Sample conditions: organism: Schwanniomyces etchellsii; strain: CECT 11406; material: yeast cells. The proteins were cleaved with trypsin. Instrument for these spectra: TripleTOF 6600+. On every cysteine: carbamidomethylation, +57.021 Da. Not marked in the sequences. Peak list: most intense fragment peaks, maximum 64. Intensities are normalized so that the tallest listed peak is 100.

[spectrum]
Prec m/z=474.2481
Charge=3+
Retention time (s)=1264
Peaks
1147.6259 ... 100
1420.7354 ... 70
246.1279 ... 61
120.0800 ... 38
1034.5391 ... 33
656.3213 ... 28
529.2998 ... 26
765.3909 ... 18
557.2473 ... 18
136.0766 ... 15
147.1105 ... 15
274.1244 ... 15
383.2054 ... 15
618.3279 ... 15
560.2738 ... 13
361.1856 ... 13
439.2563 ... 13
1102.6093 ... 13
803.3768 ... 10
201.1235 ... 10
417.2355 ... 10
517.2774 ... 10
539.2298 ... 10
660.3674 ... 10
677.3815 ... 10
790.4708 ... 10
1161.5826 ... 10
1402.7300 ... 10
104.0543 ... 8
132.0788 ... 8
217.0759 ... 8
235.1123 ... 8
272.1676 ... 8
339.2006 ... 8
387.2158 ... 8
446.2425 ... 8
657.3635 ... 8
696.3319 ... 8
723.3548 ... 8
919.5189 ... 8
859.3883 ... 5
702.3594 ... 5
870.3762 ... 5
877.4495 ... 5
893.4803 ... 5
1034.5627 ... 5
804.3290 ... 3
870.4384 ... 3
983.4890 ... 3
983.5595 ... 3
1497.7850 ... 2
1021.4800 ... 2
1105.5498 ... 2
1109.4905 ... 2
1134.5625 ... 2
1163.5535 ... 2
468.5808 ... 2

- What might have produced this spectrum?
  CLLDEIDKSSIK
Reliability: 0.99
Lower-ranked matches: none close

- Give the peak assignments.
  y1 147.11 | a2 246.13 | b2 274.12 | y6²⁺ 339.20 | y4-NH3 417.24 | p-NH3³⁺ 468.58 | y6-NH3 660.37 | y6 677.38 | y7 790.47 | b7 859.39 | y8 919.52 | y9 1034.54 | y10 1147.63 | p 1420.74